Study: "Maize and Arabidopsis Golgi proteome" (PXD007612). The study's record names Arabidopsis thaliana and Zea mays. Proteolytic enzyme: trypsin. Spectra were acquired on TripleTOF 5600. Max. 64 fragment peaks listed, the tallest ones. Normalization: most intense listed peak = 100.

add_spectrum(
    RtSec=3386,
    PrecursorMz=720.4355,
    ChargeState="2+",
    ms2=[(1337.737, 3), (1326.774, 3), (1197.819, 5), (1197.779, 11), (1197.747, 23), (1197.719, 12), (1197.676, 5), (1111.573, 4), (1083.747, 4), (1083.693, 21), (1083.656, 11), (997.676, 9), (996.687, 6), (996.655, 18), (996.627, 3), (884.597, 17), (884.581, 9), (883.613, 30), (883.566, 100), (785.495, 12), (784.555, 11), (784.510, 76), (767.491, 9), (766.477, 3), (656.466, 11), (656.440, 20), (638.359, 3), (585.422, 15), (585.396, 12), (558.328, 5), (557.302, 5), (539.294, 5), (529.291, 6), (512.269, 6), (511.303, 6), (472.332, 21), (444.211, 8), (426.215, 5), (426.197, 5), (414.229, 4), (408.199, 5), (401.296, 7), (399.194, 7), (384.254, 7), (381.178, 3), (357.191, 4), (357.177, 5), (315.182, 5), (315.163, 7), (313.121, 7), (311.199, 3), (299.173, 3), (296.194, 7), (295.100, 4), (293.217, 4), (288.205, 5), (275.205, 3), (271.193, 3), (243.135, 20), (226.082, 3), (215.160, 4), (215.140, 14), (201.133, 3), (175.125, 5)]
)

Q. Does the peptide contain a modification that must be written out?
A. No, there is none to report.

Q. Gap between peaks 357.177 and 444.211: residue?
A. The match is serine (S): gap 87.034, residue mass 87.032.

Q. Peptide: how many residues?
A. Peptide length = 13 residues.

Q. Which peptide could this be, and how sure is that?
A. LENSLVQAIALLR [99%]

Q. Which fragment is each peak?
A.
mz,ion
175.125,y1 +R
288.205,y2 +L
401.296,y3 +L
472.332,y4 +A
585.396,y5 +I
656.440,y6 +A
784.510,y7 +Q
883.566,y8 +V
996.655,y9 +L
1083.693,y10 +S
1197.719,y11 +N
1326.774,y12 +E
243.135,b2 +LE
357.177,b3 +N
444.211,b4 +S
557.302,b5 +L
384.254,y3-NH3
767.491,y7-NH3
426.197,b4-H2O
539.294,b5-H2O
638.359,b6-H2O
215.140,a2
299.173,int VQA
315.163,int NSL
884.581,y8 isotope

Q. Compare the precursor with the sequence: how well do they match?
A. Since the calculated m/z is 720.4327, the error works out to +3.9 ppm.

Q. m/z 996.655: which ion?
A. The identity of the m/z 996.655 peak is y9: the last 9 residues (LVQAIALLR), charge 1+.